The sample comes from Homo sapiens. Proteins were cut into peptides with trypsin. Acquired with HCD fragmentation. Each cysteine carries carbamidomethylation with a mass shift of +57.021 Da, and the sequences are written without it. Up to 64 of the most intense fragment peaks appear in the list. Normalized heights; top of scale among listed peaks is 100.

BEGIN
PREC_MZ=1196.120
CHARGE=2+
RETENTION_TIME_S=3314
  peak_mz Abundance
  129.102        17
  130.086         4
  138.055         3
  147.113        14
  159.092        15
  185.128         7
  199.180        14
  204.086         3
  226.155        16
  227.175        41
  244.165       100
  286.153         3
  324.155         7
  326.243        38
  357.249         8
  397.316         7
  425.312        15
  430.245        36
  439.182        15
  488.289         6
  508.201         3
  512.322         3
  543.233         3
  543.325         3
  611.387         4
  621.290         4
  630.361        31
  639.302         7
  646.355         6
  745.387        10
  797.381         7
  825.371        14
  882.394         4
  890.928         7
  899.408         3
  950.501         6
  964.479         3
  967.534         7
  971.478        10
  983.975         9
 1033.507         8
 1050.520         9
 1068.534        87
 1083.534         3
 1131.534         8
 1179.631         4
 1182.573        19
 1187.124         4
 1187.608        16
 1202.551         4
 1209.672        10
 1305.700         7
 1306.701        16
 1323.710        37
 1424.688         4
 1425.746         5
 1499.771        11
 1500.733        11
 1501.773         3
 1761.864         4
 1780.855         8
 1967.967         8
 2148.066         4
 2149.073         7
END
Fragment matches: 147.11 y1 +K, 244.17 y2 +P, 430.25 y3 +W, 543.33 y4 +L, 630.36 y5 +S, 745.39 y6 +D, 971.48 y8 +PE, 1068.53 y9 +P, 1182.57 y10 +N, 1780.86 y15, 890.93 y15^2+, 983.98 y16^2+ +W, 1033.51 y17^2+ +V, 227.18 b2 +LL, 326.24 b3 +V, 425.31 b4 +V, 611.39 b5 +W, 967.53 b8 +NNQ, 1209.67 b10 +NK, 1323.71 b11 +N, 2148.07 b18, 129.10 y1-H2O, 130.09 y1-NH3, 226.16 y2-H2O, 1050.52 y9-H2O, 950.50 b8-NH3, 1305.70 b11-H2O, 199.18 a2, 397.32 a4, 1187.12 precursor-H2O^2+, 1187.61 precursor-NH3^2+, 286.15 internal-VW, 324.16 internal-PPE, 439.18 internal-PPED, 543.23 internal-WNNQ, 639.30 internal-PPEDSL, 159.09 imm W, 2149.07 b18 13C
Call: LLVVWNNQNKNPPEDSLWPK
Est. probability: 99%
Not ruled out: none found
Mods: none
Explained intensity: 81%
Backbone bonds with an ion: 14 of 19
Source protein: Exostosin-2 (EXT2, Q93063)
Species: Homo sapiens
Observed mass: 2390.225 Da
Residues the ladder does not order: N6-Q8, N9-K10, P13-E14